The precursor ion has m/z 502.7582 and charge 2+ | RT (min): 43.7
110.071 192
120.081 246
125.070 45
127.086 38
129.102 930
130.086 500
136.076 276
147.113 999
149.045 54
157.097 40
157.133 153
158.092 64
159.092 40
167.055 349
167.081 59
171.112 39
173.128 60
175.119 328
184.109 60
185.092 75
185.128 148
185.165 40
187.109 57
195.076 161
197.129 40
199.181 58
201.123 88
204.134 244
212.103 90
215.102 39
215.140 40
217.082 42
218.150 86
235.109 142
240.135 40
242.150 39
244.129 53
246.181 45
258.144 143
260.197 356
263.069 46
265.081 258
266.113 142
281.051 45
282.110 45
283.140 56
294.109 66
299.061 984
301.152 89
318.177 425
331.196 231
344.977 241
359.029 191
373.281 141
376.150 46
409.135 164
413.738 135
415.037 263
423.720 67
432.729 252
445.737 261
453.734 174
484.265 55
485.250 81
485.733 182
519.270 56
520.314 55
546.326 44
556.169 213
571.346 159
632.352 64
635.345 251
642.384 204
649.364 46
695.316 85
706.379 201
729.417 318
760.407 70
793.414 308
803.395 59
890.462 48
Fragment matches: y1 +K = 147.113, y2 +L = 260.197, y3 +L = 373.281, y4 +M[+15.9949] = 520.314, y5 +D = 635.345, y5^2 = 318.177, y6 +A = 706.379, y7 +S = 793.414, y8 +P = 890.462, y8^2 = 445.737, b2 +NP = 212.103, y1-H2O = 129.102, y1-NH3 = 130.086, y5-CH4SO = 571.346, y6-CH4SO = 642.384, y7-CH4SO = 729.417, y8-CH4SO^2 = 413.738, b2-NH3 = 195.076, b3-NH3 = 282.110, a2 = 184.109
Candidate sequences:
1. NPSADM[+15.9949]LLK, 0.99
Theoretical neutral mass: 1003.5008 Da; Matched intensity: 42%; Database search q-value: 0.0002; Protein match: Fructokinase-2 (LOC101261091, A0A3Q7IVX9); Protein positions: 111-119; Protein's organism: Solanum lycopersicum; Precursor neutral mass: 1003.502 Da; Order not shown by the fragments: none

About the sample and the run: Source species: Solanum lycopersicum. Enzyme: trypsin. Spectrometer: Q Exactive.